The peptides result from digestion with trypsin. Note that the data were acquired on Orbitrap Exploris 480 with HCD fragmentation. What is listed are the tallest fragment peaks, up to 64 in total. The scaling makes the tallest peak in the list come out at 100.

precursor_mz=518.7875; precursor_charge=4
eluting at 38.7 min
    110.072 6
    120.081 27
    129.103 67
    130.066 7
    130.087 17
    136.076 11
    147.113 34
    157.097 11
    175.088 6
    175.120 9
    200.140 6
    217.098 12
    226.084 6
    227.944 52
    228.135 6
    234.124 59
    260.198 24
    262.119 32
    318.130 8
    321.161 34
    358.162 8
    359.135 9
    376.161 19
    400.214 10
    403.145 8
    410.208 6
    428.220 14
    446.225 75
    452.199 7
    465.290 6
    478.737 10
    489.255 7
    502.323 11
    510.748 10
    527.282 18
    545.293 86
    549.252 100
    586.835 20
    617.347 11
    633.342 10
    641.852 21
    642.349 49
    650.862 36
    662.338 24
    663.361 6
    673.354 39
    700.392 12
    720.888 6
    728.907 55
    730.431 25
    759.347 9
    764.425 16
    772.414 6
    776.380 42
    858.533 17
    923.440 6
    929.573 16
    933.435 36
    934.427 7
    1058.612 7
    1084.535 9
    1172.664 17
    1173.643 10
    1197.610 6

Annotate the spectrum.
b5 at 545.293; b4 at 446.225; y1-18 at 129.103; y13^2 at 728.907; y11-17^2 at 642.349; b7 at 673.354; y11^2 at 650.862; y1 at 147.113; y6 at 730.431; y2 at 260.198; y11-18^2 at 641.852; y10^2 at 586.835; b5-18 at 527.282; y1-17 at 130.087; y10 at 1172.664; y7 at 858.533; y8 at 929.573; y14^2 at 764.425; b4-18 at 428.220; y12^2 at 700.392; y4 at 502.323; y5 at 617.347; b3-18^2 at 157.097; internal LDE at 358.162; internal TTD at 318.130; y9 at 1058.612; internal VQ at 228.135; internal AK at 200.140; b8 at 772.414; y8^2 at 465.290

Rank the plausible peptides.
KTTDVAGVQNEAKLDEILK
Chance of being right: 0.99
Close rivals: none found

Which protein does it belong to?
Coronin (GW7_02143, G5AWZ4, Heterocephalus glaber), residues 442 to 460 (not unique: other genes encoding it, 1).

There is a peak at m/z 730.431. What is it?
It is y6 at m/z 730.431: the last 6 residues (LDEILK), charge 1+.

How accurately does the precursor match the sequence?
Using the theoretical m/z of 518.7863, one obtains an error of +2.3 ppm.